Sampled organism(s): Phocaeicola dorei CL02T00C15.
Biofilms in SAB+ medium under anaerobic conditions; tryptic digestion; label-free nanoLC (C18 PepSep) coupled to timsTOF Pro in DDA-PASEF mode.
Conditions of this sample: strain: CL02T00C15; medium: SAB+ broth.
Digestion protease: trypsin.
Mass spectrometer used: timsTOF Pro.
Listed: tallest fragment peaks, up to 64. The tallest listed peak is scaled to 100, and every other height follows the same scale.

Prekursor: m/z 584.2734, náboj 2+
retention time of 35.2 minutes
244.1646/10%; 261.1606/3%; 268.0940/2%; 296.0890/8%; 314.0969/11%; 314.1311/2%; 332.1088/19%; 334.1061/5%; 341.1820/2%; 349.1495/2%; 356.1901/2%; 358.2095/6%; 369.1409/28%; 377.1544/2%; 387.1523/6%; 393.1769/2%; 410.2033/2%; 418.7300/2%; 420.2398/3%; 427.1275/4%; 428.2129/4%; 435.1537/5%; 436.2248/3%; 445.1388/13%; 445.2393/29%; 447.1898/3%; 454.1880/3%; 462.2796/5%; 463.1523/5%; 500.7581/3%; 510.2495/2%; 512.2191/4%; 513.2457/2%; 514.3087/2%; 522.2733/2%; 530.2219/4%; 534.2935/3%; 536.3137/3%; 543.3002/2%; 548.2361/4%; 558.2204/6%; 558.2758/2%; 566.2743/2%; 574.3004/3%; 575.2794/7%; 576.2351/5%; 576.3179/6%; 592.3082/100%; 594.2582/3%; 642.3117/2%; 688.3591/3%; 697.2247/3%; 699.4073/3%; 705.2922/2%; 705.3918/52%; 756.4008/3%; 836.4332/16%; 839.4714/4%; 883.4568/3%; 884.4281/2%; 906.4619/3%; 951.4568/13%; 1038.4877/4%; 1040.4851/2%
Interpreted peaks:
* 244.16 = y2
* 261.16 = IF internal
* 314.10 = b3-H2O
* 332.11 = b3
* 334.11 = SDM internal
* 341.18 = y3-NH3
* 349.15 = FSN internal
* 358.21 = y3
* 410.20 = y7-NH3(2+)
* 428.21 = y4-NH3
* 435.15 = a4
* 445.14 = b4-H2O
* 445.24 = y4
* 447.19 = SDMI internal
* 463.15 = b4
* 548.24 = a5
* 558.22 = b5-H2O
* 574.30 = y5-H2O
* 575.28 = y5-NH3
* 576.24 = b5
* 592.31 = y5
* 688.36 = y6-NH3
* 705.29 = b6-H2O
* 705.39 = y6
* 836.43 = y7
* 951.46 = y8
* 1038.49 = y9
Rank 1: ESDMIFSNPK
Estimated confidence: almost certain, 99%
Mods: none; Chemical formula: C50H78N12O18S; Mass error: +3.8 ppm; Explained intensity: 71%; Residues the ladder does not order: P9-K10